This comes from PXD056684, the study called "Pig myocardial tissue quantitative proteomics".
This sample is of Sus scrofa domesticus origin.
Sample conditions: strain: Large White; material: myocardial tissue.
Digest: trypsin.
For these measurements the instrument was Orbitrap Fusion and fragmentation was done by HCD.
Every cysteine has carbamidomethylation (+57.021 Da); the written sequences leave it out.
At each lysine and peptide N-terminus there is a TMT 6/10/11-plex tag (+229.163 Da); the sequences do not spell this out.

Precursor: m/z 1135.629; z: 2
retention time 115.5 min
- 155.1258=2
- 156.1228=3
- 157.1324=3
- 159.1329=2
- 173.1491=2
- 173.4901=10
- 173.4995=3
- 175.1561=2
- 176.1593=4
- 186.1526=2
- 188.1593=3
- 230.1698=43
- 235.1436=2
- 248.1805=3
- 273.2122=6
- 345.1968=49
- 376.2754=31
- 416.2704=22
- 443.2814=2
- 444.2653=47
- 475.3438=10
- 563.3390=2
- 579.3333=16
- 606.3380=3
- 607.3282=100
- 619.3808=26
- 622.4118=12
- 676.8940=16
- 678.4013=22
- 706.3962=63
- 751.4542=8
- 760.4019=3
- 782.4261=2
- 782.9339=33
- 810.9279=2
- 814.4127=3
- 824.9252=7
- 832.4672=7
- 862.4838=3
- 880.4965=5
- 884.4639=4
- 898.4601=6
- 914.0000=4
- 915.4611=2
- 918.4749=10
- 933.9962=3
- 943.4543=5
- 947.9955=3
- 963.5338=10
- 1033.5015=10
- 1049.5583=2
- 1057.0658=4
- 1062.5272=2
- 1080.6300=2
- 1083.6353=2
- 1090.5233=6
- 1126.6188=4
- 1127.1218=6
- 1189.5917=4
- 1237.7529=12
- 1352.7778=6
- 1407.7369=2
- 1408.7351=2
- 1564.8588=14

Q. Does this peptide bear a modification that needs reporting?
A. Nope.

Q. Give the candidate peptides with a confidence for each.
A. DVYVPDDKEEFVK
Conf.: 0.99

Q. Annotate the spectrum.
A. 230.1698: intact tag, 345.1968: b1, 376.2754: y1, 416.2704: a2, 444.2653: b2, 475.3438: y2, 579.3333: a3, 607.3282: b3, 619.3808: y6²⁺, 622.4118: y3, 676.8940: y7²⁺, 678.4013: a4, 706.3962: b4, 751.4542: y4, 760.4019: b9²⁺, 782.9339: y9²⁺, 814.4127: internal PDDKE, 824.9252: b10²⁺, 832.4672: y10²⁺, 862.4838: y5-H2O, 880.4965: y5, 898.4601: b11²⁺, 914.0000: y11²⁺, 918.4749: b6, 943.4543: internal PDDKEE, 947.9955: b12²⁺, 963.5338: y12²⁺, 1033.5015: b7, 1126.6188: prec-H2O²⁺, 1127.1218: prec-NH3²⁺, 1237.7529: y6, 1352.7778: y7, 1564.8588: y9

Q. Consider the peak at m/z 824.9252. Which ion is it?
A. The identity of the m/z 824.9252 peak is b10²⁺: the first 10 residues (DVYVPDDKEE), charge 2+.

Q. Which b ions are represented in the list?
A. b1, b2, b3, b4, b6, b7, b9, b10, b11 and b12.

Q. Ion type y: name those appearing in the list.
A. y1, y2, y3, y4, y5, y6, y7, y9, y10, y11 and y12.

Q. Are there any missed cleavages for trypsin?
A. Total missed: 1 (after K8).